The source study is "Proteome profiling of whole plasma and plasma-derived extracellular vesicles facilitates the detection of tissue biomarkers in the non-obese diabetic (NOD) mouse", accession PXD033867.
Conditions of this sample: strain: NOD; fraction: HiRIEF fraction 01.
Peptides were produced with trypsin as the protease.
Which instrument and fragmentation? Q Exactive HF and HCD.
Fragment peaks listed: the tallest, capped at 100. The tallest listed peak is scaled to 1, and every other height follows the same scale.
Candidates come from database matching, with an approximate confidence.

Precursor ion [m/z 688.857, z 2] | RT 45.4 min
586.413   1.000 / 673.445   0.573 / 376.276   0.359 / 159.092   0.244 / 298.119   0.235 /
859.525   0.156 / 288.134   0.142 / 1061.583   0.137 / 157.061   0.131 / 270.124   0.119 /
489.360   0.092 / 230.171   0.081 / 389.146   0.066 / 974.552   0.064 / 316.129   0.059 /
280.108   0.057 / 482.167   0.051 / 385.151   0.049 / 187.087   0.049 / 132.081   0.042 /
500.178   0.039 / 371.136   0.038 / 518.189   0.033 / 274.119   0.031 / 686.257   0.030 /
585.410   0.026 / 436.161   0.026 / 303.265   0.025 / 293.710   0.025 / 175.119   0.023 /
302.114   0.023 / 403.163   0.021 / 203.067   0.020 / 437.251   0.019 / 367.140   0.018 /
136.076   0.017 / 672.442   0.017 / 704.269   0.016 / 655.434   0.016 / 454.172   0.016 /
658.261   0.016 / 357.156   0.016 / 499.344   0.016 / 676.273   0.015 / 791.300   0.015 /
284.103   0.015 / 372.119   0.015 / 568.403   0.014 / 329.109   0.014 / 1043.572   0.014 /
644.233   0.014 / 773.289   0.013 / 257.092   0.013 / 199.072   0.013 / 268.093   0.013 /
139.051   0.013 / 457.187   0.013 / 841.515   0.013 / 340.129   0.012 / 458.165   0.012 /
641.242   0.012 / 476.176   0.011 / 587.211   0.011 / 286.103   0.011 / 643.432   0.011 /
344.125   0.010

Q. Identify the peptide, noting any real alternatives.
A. EWSDWSPLK[+229.1629], secure, 99%

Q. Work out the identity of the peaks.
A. 376.276 is y1+, 489.360 is y2+, 586.413 is y3+, 673.445 is y4+, 859.525 is y5+, 974.552 is y6+, 1061.583 is y7+, 316.129 is b2+, 403.163 is b3+, 518.189 is b4+, 704.269 is b5+, 791.300 is b6+, 568.403 is y3-H2O+, 655.434 is y4-H2O+, 841.515 is y5-H2O+, 1043.572 is y7-H2O+, 298.119 is b2-H2O+, 385.151 is b3-H2O+, 500.178 is b4-H2O+, 686.257 is b5-H2O+, 773.289 is b6-H2O+, 288.134 is a2+, 676.273 is a5+, 203.067 is SD internal, 274.119 is WS internal, 302.114 is DW internal, 371.136 is WSD-H2O internal, 389.146 is WSD internal, 476.176 is SDWS internal, 159.092 is Imm-W, 230.171 is tag ion

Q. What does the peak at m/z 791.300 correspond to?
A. Identity of m/z 791.300: b6+ - the first 6 residues (EWSDWS), charge 1+.

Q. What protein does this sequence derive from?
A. Leukemia inhibitory factor receptor (Lifr, P42703), residues 229 to 237.

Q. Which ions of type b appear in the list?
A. b2, b3, b4, b5 and b6.